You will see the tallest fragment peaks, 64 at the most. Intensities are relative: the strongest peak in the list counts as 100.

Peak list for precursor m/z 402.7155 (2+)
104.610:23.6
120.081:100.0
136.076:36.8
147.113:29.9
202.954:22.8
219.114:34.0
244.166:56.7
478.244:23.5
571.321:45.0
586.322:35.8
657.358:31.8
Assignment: FAINDPK - 0.99
PTMs: none; Molecular formula: C37H57N9O11; Calculated mass: 803.4178 Da; Error: -1.6 ppm; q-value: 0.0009; Protein: Alcohol dehydrogenase (CPZ25_001295, A0A4P9C3V7); Taxon: Eubacterium maltosivorans; Order not fixed by the main ion series: I3-D5
What each peak is: imm. F at 120.081, y1+ at 147.113, b2+ at 219.114, y2+ at 244.166, y5+ at 586.322, y6+ at 657.358

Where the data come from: The sample material stems from Eubacterium maltosivorans. Sample details: material: cells; medium: basal medium with 2.5 g/L peptone and 2.5 g/L yeast extract; treatment: carnitine; dose: 20 mM; time: late exponential phase. The peptides result from digestion with trypsin. Spectra were recorded on Orbitrap Exploris 480 using HCD fragmentation.